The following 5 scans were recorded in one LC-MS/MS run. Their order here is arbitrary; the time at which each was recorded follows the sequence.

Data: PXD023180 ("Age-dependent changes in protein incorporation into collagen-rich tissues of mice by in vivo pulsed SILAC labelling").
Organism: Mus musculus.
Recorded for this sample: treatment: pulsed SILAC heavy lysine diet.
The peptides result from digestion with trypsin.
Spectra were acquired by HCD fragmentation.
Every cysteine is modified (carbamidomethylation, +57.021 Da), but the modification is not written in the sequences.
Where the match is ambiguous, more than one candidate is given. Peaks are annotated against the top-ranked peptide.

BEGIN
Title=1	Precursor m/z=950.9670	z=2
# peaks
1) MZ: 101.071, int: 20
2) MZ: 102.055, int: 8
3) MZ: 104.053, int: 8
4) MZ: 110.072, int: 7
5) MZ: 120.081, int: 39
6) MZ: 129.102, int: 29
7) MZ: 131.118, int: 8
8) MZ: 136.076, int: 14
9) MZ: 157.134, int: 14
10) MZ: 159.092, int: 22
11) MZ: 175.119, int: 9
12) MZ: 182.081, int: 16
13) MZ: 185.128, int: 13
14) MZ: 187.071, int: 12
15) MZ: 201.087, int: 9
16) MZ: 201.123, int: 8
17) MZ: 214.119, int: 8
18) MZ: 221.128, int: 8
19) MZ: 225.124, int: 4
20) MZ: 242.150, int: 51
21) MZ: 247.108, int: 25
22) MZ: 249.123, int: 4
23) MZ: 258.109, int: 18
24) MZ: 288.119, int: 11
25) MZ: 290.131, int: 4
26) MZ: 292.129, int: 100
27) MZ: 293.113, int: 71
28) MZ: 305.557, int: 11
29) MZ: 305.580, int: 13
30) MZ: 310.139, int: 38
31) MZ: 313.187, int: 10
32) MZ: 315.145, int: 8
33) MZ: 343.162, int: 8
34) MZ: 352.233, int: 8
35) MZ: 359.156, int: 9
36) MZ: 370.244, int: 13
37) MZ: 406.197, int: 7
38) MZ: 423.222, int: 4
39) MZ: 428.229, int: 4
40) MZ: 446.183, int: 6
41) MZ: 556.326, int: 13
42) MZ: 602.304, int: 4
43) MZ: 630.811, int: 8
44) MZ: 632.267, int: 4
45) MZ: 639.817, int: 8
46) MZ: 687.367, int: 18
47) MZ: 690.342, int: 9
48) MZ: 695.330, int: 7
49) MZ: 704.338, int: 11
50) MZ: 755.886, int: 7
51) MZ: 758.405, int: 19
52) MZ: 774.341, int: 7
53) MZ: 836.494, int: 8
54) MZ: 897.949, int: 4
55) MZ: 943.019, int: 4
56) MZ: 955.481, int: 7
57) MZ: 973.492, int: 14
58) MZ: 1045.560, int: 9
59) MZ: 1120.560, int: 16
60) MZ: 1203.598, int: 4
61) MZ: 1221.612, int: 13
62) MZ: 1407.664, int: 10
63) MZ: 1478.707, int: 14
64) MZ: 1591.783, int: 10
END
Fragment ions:
  182.081 y1 +Y
  310.139 y2 +Q
  423.222 y3 +L
  370.244 b3 +KLQ
  556.326 b4 +W
  687.367 b5 +M
  758.405 b6 +A
  973.492 b9 +GGT
  1120.560 b10 +F
  1221.612 b11 +T
  639.817 b12 2+ +G
  1407.664 b13 +E
  704.338 b13 2+
  1478.707 b14 +A
  1591.783 b15 +L
  292.129 y2-H2O
  293.113 y2-NH3
  406.197 y3-NH3
  352.233 b3-H2O
  955.481 b9-H2O
  1203.598 b11-H2O
  602.304 b11-H2O 2+
  630.811 b12-H2O 2+
  695.330 b13-H2O 2+
  157.134 internal AL-CO
  185.128 internal AL
  187.071 internal GE
  201.087 internal EA
  221.128 internal TF-CO
  242.150 internal LQ
  249.123 internal TF
  258.109 internal GEA
  288.119 internal TGE
  313.187 internal ALQ
  315.145 internal QW
  359.156 internal TGEA
  428.229 internal LQW
  446.183 internal QWM
  101.071 imm Q
  102.055 imm E
  104.053 imm M
  120.081 imm F
  136.076 imm Y
  159.092 imm W
Plausible peptides:
#1 KLQWMAGGTFTGEALQY (very high)
RT (min): 57.4

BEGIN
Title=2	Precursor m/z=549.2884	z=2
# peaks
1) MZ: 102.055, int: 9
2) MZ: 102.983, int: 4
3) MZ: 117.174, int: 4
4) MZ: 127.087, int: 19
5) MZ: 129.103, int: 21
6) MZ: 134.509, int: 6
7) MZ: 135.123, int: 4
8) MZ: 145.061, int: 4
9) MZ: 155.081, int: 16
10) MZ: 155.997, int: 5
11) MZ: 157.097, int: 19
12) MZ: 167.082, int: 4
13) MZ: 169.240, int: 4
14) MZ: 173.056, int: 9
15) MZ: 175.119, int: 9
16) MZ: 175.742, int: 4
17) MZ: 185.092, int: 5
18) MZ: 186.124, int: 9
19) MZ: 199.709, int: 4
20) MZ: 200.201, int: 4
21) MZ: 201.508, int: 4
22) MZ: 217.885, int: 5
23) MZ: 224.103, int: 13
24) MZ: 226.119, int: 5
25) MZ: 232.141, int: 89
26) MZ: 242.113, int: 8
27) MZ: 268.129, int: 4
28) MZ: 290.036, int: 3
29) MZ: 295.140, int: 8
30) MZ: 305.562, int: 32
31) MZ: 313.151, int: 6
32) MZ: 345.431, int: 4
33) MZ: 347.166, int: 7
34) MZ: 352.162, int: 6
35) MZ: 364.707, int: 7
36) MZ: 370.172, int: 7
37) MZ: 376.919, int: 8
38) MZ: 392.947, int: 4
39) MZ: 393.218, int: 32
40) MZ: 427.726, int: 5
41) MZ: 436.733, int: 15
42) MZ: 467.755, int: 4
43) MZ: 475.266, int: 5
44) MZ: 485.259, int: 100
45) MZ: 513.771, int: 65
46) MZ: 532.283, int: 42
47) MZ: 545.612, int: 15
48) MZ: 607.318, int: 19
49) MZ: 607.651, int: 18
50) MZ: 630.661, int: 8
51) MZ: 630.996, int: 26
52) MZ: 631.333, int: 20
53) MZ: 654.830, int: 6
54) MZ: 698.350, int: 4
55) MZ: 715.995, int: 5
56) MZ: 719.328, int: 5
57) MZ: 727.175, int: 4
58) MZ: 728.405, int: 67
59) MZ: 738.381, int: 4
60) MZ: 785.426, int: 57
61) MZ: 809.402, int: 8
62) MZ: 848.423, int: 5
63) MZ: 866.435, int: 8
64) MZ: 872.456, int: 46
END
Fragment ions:
  175.119 y1 +R
  232.141 y2 +G
  347.166 y3 +D
  475.266 y4 +K
  532.283 y5 +G
  728.405 y7 +PV
  364.707 y7 2+
  785.426 y8 +G
  393.218 y8 2+
  872.456 y9 +S
  436.733 y9 2+
  485.259 y10 2+ +P
  513.771 y11 2+ +G
  226.119 b3 +AGP
  313.151 b4 +S
  370.172 b5 +G
  866.435 b10
  427.726 y9-H2O 2+
  295.140 b4-H2O
  352.162 b5-H2O
  848.423 b10-H2O
  127.087 internal GP-CO
  129.103 internal VG-CO
  145.061 internal SG
  155.081 internal GP
  157.097 internal VG
  167.082 internal PS-H2O
  173.056 internal DG
  185.092 internal PS
  186.124 internal GK
  224.103 internal GPS-H2O
  242.113 internal GPS
Plausible peptides:
#1 AGPSGPVGKDGR (very high)
RT (min): 20.3

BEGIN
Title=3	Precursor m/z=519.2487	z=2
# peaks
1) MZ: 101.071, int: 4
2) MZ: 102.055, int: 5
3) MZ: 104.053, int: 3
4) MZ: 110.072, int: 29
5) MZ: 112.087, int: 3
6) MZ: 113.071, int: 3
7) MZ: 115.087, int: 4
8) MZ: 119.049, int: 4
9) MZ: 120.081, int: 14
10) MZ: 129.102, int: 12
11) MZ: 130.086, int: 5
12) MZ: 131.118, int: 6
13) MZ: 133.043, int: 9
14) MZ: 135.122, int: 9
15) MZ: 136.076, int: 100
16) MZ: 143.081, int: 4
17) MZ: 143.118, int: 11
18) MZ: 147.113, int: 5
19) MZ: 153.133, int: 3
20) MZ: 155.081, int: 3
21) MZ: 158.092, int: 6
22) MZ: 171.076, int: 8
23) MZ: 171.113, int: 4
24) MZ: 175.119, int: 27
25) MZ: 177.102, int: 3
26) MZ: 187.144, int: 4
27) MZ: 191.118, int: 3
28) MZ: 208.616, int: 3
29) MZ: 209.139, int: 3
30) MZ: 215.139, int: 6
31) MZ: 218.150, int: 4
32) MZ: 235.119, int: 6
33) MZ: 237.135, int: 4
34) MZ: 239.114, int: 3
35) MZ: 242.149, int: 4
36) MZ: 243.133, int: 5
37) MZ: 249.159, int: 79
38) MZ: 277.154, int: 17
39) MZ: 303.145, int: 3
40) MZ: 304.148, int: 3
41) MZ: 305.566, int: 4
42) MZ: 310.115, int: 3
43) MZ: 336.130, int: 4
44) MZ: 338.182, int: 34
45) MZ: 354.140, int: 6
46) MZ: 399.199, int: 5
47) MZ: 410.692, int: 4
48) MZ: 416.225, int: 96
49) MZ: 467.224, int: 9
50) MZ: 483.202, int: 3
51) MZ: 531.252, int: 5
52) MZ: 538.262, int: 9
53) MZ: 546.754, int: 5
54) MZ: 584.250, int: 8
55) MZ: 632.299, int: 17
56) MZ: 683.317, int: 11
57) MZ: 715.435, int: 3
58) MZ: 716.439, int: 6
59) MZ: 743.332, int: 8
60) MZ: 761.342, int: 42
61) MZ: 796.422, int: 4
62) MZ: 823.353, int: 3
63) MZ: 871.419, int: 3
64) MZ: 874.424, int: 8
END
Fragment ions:
  175.119 y1 +R
  416.225 y4 +PSG
  208.616 y4 2+
  531.252 y5 +D
  632.299 y6 +T
  761.342 y7 +E
  874.424 y8 +L
  277.154 b2 +YL
  158.092 y1-NH3
  399.199 y4-NH3
  743.332 y7-H2O
  249.159 a2
  215.139 internal LE-CO
  243.133 internal LE
  102.055 imm E
  112.087 imm R-NH3
  136.076 imm Y
Plausible peptides:
#1 YLETDPSGR (very high)
RT (min): 27.2

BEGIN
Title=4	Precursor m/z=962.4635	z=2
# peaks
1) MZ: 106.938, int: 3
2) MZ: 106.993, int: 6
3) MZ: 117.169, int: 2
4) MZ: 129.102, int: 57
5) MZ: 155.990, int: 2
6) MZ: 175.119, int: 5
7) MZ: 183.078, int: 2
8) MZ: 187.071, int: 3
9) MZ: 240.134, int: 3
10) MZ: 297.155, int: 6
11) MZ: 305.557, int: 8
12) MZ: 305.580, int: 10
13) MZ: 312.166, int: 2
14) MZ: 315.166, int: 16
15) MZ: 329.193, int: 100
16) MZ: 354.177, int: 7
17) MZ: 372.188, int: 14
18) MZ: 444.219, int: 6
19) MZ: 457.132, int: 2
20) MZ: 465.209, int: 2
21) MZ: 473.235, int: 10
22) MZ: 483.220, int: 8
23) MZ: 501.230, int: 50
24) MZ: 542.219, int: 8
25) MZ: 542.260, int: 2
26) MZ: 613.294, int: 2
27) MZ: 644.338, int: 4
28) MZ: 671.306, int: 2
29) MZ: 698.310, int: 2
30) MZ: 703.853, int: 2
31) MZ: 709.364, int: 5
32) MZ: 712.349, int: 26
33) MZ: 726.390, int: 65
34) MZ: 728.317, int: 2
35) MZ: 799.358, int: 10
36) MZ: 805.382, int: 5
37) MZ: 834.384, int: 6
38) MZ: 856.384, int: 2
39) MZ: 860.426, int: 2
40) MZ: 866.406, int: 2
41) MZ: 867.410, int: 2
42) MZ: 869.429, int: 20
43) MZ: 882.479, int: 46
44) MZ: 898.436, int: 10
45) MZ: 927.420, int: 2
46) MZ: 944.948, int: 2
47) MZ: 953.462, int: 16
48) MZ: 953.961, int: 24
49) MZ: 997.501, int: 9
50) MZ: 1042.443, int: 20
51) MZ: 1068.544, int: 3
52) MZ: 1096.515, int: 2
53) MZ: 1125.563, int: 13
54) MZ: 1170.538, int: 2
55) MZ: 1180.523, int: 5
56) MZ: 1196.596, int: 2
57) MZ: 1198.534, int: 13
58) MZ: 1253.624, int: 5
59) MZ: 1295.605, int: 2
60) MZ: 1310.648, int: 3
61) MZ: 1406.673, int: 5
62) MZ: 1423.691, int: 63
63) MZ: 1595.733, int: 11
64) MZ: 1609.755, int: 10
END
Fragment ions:
  175.119 y1 +R
  329.193 y3 +GP
  444.219 y4 +D
  726.390 y7 +PGK
  882.479 y9 +GV
  997.501 y10 +D
  1068.544 y11 +A
  1125.563 y12 +G
  1196.596 y13 +A
  1253.624 y14 +G
  1310.648 y15 +G
  1423.691 y16 +P[Oxidation]
  712.349 y16 2+
  1609.755 y18 +GE
  805.382 y18 2+
  869.429 y19 2+ +K
  187.071 b2 +GE
  315.166 b3 +K
  372.188 b4 +G
  501.230 b5 +E
  671.306 b7 +P[Oxidation]G
  728.317 b8 +G
  799.358 b9 +A
  856.384 b10 +G
  927.420 b11 +A
  1042.443 b12 +D
  1198.534 b14 +GV
  1595.733 b18
  312.166 y3-NH3
  709.364 y7-NH3
  1406.673 y16-NH3
  860.426 y19-H2O 2+
  297.155 b3-H2O
  354.177 b4-H2O
  483.220 b5-H2O
  1180.523 b14-H2O
  866.406 b20-H2O 2+
  473.235 a5
  1170.538 a14
  953.462 precursor-H2O 2+
  953.961 precursor-H2O 2+ M+1
Plausible peptides:
#1 GEKGEP[Oxidation]GGAGADGVPGKDGPR (high)
RT (min): 21.7

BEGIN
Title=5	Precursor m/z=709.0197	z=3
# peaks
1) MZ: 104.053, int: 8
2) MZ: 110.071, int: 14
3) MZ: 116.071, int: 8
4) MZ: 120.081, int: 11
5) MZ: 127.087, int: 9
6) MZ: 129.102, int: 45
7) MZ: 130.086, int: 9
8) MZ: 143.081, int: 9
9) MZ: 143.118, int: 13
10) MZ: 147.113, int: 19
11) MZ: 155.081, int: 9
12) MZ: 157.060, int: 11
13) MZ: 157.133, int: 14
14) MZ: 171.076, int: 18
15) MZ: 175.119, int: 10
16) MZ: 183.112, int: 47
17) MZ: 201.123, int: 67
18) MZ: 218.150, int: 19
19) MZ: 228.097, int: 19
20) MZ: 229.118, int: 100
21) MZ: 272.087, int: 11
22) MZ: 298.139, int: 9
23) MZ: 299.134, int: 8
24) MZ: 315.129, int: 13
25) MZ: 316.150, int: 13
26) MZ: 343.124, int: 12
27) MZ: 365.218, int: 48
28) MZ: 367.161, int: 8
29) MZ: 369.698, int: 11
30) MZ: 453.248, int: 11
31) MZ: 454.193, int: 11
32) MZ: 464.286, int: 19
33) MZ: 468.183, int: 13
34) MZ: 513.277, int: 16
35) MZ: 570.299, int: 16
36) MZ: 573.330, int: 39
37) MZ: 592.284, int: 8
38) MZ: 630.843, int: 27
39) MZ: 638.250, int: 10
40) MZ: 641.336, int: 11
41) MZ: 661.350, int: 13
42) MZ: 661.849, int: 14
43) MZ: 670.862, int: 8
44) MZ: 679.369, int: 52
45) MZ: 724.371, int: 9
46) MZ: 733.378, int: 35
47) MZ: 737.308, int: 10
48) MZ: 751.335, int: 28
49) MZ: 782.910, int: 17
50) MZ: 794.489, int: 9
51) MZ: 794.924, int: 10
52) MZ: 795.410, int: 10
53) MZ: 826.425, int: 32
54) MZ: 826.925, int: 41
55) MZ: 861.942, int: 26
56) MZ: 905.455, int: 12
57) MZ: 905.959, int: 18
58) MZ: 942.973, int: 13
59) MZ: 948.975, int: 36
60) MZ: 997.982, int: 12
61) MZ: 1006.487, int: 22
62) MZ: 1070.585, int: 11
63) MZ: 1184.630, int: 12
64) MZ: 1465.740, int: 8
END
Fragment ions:
  147.113 y1 +K
  218.150 y2 +A
  365.218 y3 +F
  183.112 y3 2+
  464.286 y4 +V
  1070.585 y9
  1184.630 y10 +N
  661.350 y11 2+ +H
  1465.740 y13 +GS
  733.378 y13 2+
  782.910 y14 2+ +V
  826.425 y15 2+ +S
  861.942 y16 2+ +A
  905.455 y17 2+ +S
  948.975 y18 2+ +S
  1006.487 y19 2+ +D
  229.118 b2 +LD
  316.150 b3 +S
  129.102 y1-H2O
  130.086 y1-NH3
  724.371 y13-H2O 2+
  997.982 y19-NH3 2+
  298.139 b3-H2O
  201.123 a2
  110.071 imm H
  120.081 imm F
  661.849 y11 2+ M+1
  826.925 y15 2+ M+1
  905.959 y17 2+ M+1
Plausible peptides:
#1 LDSSASVGSHNFETTKVFAK (high)
RT (min): 34.4